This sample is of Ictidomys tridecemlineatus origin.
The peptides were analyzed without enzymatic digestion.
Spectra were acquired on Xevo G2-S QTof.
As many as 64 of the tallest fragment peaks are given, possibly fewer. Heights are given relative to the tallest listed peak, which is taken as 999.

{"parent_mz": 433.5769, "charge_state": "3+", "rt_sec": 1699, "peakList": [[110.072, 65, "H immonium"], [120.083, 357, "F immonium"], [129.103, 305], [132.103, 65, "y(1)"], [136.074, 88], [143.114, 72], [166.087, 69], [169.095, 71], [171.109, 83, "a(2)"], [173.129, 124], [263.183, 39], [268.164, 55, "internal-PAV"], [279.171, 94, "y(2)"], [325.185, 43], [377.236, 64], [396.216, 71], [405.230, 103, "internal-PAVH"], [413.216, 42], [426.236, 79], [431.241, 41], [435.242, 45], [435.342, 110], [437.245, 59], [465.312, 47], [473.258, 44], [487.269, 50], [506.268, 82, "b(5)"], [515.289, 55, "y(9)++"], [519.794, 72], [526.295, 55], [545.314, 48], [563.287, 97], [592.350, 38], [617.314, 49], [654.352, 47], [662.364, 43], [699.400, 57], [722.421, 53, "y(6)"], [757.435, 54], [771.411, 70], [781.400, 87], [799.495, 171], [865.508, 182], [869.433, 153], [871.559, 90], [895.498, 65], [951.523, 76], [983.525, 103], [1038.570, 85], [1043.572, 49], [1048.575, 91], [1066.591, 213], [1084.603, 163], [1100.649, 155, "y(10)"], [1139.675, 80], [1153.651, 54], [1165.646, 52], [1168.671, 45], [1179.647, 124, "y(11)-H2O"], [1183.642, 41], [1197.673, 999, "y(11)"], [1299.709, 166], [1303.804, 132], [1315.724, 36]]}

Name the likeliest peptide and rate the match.
TPAVHASLDKFL 0.98